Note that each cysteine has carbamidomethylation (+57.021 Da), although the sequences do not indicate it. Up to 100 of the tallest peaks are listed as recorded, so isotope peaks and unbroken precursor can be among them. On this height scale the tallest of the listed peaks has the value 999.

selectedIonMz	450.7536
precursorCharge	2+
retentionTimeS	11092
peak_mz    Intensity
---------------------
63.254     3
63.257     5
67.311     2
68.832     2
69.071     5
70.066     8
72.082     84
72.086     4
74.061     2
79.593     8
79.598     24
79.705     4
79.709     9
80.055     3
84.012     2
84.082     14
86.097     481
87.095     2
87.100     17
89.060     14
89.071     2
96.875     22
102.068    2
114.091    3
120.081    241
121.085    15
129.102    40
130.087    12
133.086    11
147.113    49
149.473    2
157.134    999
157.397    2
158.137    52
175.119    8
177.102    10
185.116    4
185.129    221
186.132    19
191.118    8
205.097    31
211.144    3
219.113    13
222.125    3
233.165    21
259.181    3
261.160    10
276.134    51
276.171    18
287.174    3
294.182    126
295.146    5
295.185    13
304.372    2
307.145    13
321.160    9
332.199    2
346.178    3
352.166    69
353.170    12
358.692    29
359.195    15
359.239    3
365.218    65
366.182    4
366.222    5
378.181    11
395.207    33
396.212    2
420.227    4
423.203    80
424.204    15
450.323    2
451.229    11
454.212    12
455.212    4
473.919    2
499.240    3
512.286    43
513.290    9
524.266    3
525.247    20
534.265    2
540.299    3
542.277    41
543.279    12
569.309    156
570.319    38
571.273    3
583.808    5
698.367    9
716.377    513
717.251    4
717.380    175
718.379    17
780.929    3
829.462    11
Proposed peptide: AIFGFAFK (99%)
Mods: none
Chemical formula: C47H65N9O9
Monoisotopic mass: 899.4905 Da
Precursor error: +2.4 ppm
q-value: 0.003
Measured neutral mass: 899.493 Da
Termini: one end was not made by the enzyme
Order not shown by the fragments: none
Peak labels:
| m/z | ion |
|---|---|
| 84.082 | Imm-K-NH3 |
| 86.097 | Imm-L/I |
| 87.100 | Imm-L/I M+1 |
| 120.081 | Imm-F |
| 121.085 | Imm-F M+1 |
| 129.102 | y1-H2O |
| 130.087 | y1-NH3 |
| 147.113 | y1 |
| 157.134 | a2 |
| 158.137 | a2 M+1 |
| 177.102 | int(FG-CO) |
| 185.129 | b2 |
| 186.132 | b2 M+1 |
| 191.118 | int(FA-CO) |
| 205.097 | int(FG) |
| 219.113 | int(FA) |
| 233.165 | int(IF-CO) |
| 261.160 | int(IF) |
| 276.134 | int(GFA) |
| 276.171 | y2-H2O |
| 294.182 | y2 |
| 295.185 | y2 M+1 |
| 332.199 | b3 |
| 352.166 | int(FGF) |
| 353.170 | int(FGF) M+1 |
| 358.692 | y6++ |
| 359.195 | y6++ M+1 |
| 365.218 | y3 |
| 366.182 | int(FAF) |
| 366.222 | y3 M+1 |
| 423.203 | int(FGFA) |
| 424.204 | int(FGFA) M+1 |
| 512.286 | y4 |
| 513.290 | y4 M+1 |
| 569.309 | y5 |
| 716.377 | y6 |
| 717.380 | y6 M+1 |
| 718.379 | y6 M+2 |
| 829.462 | y7 |

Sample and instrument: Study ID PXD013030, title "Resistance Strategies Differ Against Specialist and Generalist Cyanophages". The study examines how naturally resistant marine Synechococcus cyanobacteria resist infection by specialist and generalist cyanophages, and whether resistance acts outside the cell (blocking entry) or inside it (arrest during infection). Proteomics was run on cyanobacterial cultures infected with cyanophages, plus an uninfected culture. Conditions of this sample: organism: Synechococcus; treatment: cyanophage infection. The peptides come from proteins digested with trypsin. Spectra were acquired by HCD fragmentation; the instrument was Q Exactive.